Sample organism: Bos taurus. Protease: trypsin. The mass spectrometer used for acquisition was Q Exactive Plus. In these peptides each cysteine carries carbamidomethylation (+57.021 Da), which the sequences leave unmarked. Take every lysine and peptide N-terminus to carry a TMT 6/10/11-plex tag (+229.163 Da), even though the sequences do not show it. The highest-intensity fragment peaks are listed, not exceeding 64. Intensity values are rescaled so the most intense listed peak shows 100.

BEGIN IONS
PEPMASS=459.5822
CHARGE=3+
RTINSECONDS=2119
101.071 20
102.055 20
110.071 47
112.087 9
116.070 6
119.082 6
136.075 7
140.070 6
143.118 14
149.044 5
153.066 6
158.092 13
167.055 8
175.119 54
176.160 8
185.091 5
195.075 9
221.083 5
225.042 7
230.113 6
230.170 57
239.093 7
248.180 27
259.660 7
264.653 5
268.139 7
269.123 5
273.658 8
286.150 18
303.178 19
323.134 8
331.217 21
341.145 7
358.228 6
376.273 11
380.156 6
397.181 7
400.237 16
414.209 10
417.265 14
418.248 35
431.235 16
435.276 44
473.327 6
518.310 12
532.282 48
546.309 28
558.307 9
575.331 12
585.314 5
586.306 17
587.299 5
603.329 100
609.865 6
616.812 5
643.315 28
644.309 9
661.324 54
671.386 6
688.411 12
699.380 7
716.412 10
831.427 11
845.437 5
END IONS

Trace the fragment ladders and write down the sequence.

Taking the precursor at m/z 459.5822 with its charge of 3+, we get a neutral mass of 1375.725 Da.

y series, read from the C-terminus, starting from water plus a proton (19.018):
y1 175.119: +156.101 = R
y2 303.178: +128.059 = Q
y3 431.235: +128.057 = Q
y4 532.282: +101.047 = T
y5 661.324: +129.042 = E
y7 831.427: +170.103 = a mass that would fit A + V, or G + L/I
The last y ion falls 545.31 short of MH+, which corresponds to a mass that would fit C(+57.02) + R, after taking off the terminal +229.16

b series read N-terminus first; origin at a proton (1.007):
b1 331.217: +330.210 = T with the terminal +229.16
b2 418.248: +87.031 = S
b3 546.309: +128.061 = Q
b4 603.329: +57.020 = G
b5 716.412: +113.083 = L/I

matched_peptide = TSQGLETQQR; calculated_mass = 1375.726 Da. Note that the steps do not separate L from I.

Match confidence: 99%
What each peak is: [(175.119, "y1"), (303.178, "y2"), (431.235, "y3"), (532.282, "y4"), (661.324, "y5"), (831.427, "y7"), (331.217, "b1"), (418.248, "b2"), (546.309, "b3"), (603.329, "b4"), (716.412, "b5"), (158.092, "y1-NH3"), (286.150, "y2-NH3"), (414.209, "y3-NH3"), (643.315, "y5-H2O"), (400.237, "b2-H2O"), (585.314, "b4-H2O"), (586.306, "b4-NH3"), (699.380, "b5-NH3"), (518.310, "a3"), (575.331, "a4"), (230.113, "internal-TQ"), (101.071, "Q immonium"), (102.055, "E immonium"), (112.087, "R-NH3 immonium"), (230.170, "tag ion")]